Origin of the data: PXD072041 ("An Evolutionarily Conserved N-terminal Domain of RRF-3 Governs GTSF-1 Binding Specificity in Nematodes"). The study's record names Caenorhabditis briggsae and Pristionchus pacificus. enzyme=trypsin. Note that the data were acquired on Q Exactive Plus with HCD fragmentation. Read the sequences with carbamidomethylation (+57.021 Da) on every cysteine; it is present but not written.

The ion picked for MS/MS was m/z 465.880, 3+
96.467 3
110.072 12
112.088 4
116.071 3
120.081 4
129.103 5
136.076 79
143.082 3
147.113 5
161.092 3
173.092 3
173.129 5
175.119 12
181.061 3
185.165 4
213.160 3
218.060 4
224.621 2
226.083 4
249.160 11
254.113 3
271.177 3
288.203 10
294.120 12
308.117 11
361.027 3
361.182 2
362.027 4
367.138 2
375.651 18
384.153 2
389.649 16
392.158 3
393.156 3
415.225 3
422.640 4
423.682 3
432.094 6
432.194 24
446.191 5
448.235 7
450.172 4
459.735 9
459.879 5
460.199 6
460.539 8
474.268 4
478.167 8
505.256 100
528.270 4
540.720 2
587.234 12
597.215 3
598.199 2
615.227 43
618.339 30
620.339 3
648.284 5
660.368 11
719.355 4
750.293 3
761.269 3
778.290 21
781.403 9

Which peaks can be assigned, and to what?
175.12: y1 +R, 288.20: y2 +I, 448.24: y3 +C, 224.62: y3^2, 505.26: y4 +G, 618.34: y5 +I, 781.40: y6 +Y, 459.74: y7^2 +H, 528.27: y8^2 +H, 226.08: b2 +(-17.03)-QN, 478.17: b4 +DH, 615.23: b5 +H, 308.12: b5^2, 778.29: b6 +Y, 389.65: b6^2, 446.19: b7^2 +I, 271.18: y2-17, 597.22: b5-18, 598.20: b5-17, 761.27: b6-17, 450.17: a4, 587.23: a5, 750.29: a6, 459.88: precursor-18^3, 460.20: precursor-17^3, 218.06: int. GC, 367.14: int. NDH, 110.07: immonium H, 112.09: immonium R-17, 136.08: immonium Y

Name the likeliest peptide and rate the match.
(-17.03)-QNDHHYIGCIR, confident

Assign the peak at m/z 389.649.
What appears at m/z 389.649 is b6^2, namely the first 6 residues (QNDHHY), charge 2+.

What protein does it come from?
Uncharacterized protein (WBGene00104946, A0A8R1YFW3, Pristionchus pacificus), residues 3188 to 3198.